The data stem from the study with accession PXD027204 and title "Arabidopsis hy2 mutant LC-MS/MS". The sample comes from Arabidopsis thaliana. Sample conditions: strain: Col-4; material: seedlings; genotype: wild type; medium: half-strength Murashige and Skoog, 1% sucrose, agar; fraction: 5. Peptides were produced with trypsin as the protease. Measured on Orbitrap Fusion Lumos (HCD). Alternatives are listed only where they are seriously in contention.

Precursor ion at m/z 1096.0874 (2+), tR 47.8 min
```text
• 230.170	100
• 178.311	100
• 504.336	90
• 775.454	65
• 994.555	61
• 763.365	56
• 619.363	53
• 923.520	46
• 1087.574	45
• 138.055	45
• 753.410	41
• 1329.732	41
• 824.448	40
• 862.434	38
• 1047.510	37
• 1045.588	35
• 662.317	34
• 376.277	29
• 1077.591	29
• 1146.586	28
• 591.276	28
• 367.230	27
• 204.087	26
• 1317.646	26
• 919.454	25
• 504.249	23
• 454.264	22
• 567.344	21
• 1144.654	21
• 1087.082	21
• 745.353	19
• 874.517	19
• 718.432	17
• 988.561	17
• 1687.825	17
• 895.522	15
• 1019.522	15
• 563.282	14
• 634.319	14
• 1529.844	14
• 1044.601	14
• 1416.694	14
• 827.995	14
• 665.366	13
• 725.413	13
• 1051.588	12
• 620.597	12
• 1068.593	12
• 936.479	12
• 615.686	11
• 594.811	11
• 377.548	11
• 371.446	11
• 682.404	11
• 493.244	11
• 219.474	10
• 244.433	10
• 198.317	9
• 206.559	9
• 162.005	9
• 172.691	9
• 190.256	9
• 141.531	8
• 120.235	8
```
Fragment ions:
  376.277 y1
  504.336 y2
  619.363 y3
  718.432 y4
  775.454 y5
  874.517 y6
  988.561 y7
  1045.588 y8
  1144.654 y9
  1329.732 y11
  665.366 y11^2
  1529.844 y13
  504.249 b2
  591.276 b3
  662.317 b4
  763.365 b5
  862.434 b6
  919.454 b7
  1047.510 b8
  1146.586 b9
  1317.646 b11
  1416.694 b12
  1687.825 b15
  745.353 b5-H2O
  563.282 a3
  634.319 a4
  1019.522 a8
  1087.082 parent-H2O^2
  1087.574 parent-NH3^2
  230.170 cleaved tag
Ranked matches:
1. [+229.1629]-NC[+57.0215]SATVGQVGNVGVN[+0.9840]QK[+229.1629] [0.99]
Modifications: a TMT 6/10/11-plex tag on the N-terminus, carbamidomethylation on C2, deamidation on N15 and a TMT 6/10/11-plex tag on K17; Molecular formula: C85[13C]8H157N25[15N]2O31S; Precursor error: +6.1 ppm; Explained intensity: 58%; Backbone bonds with an ion: 15 of 16; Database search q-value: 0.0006; Precursor neutral mass: 2190.160 Da